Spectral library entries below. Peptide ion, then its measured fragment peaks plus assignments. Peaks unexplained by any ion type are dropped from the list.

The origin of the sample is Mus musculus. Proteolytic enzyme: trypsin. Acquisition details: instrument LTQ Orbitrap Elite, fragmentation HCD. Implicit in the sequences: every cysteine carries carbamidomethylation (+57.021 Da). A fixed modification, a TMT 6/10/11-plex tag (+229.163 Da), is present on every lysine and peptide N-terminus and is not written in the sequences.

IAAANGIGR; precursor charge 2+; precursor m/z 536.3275
175.118 44 y1,
230.170 100 whole tag,
315.259 30 a1,
402.250 13 y4,
414.293 16 b2,
485.326 19 b3,
499.266 12 y5-NH3,
556.361 25 b4,
727.436 48 b6,
729.402 39 y8,
897.522 14 b8
How sure: 99%